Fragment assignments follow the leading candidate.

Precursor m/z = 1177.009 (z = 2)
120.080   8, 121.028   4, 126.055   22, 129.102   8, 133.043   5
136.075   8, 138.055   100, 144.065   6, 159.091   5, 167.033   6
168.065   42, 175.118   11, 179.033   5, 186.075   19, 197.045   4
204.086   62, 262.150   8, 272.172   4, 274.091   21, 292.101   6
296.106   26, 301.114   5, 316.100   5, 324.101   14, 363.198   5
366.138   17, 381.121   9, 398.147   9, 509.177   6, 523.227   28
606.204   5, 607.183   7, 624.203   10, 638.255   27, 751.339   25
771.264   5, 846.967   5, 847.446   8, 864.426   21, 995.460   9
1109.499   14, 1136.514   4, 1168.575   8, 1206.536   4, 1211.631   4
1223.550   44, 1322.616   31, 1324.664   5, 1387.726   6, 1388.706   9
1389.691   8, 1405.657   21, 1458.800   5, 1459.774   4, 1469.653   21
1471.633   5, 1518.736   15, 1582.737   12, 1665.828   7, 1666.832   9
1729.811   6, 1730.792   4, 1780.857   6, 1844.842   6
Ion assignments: 175.118 is y1, 262.150 is y2, 363.198 is y3, 523.227 is y4, 638.255 is y5, 751.339 is y6, 864.426 is y7, 995.460 is y8, 1109.499 is y9, 1223.550 is y10, 1322.616 is y11, 1469.653 is y12, 1582.737 is y13, 1729.811 is y14, 1844.842 is y15, 324.101 is b2, 381.121 is b3, 509.177 is b4, 624.203 is b5, 1405.657 is y12-CH4SO, 1518.736 is y13-CH4SO, 607.183 is b5-NH3, 133.043 is a1, 296.106 is a2, 301.114 is int(GQD), 120.080 is imm F, 136.075 is imm Y
Assignment: C(+57.02)YGQDFLM(+15.99)VNNMLLDC(+57.02)TSR (confidence 99%)
PTMs: carbamidomethylation on C1, oxidation on M8 and carbamidomethylation on C16 | Molecular formula: C97H153N27O33S4 | Bonds covered: 17 of 18 | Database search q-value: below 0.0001 | From protein: Uncharacterized protein (A0A8P4G9E3) | Observed mass: 2352.003 Da

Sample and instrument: This sample is of Dicentrarchus labrax origin. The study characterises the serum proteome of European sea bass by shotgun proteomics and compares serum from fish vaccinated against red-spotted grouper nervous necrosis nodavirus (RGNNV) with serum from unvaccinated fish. Conditions of this sample: material: blood serum. Digestion enzyme: trypsin. Measured on Orbitrap Exploris 480.